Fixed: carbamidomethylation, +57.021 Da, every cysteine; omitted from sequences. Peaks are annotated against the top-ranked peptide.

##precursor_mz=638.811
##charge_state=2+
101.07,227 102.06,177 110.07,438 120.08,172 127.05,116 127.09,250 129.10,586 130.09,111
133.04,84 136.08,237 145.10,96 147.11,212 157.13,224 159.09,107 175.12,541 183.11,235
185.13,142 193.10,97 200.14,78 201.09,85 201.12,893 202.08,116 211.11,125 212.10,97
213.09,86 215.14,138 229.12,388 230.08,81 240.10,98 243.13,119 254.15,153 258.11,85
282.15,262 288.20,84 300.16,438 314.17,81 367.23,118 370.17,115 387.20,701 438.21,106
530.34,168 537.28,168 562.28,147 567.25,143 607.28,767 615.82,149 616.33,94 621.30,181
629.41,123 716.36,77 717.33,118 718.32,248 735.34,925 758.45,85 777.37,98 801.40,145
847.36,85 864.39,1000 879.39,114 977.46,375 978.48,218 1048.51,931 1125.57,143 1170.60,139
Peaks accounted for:
  175.12 y1+
  387.20 y3+
  607.28 y5+
  735.34 y6+
  864.39 y7+
  1048.51 y9+
  229.12 b2+
  300.16 b3+
  370.17 y3-NH3+
  717.33 y6-H2O+
  718.32 y6-NH3+
  847.36 y7-NH3+
  211.11 b2-H2O+
  282.15 b3-H2O+
  102.06 a1+
  201.12 a2+
  157.13 internal-AL-CO
  185.13 internal-AL
  213.09 internal-PD
  215.14 internal-LE-CO
  240.10 internal-EQ-H2O
  243.13 internal-LE
  258.11 internal-EQ
  314.17 internal-ALE
  101.07 imm Q
  136.08 imm Y
Proposed sequence: EVALEQGYPDR
Confidence: very high
Next best: nothing close
Molecular formula: C55H85N15O20
Calculated mass: 1275.6095 Da
Bond coverage: 7 of 10
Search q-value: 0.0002
Source protein: Trans-aconitate 2-methyltransferase (tam, A0A7H8UGS2)
Taxon: Enterobacter cloacae

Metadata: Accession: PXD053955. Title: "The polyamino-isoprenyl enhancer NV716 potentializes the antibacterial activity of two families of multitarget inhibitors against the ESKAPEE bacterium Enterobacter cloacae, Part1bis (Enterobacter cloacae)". The sample was prepared from Enterobacter cloacae. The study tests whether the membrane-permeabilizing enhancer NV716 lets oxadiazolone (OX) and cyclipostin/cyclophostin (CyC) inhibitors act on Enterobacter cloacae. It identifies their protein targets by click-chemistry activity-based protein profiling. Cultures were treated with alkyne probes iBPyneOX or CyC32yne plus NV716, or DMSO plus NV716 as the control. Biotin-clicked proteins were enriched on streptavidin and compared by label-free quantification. Sample details: strain: ATCC 23355; material: cell lysate; extract: streptavidin enrichment of click-labelled proteins. Cleaved with trypsin. The spectra were recorded on Q Exactive Plus. These are deconvoluted peaks, so an ion of higher charge, the precursor included, can appear at its 1+ m/z.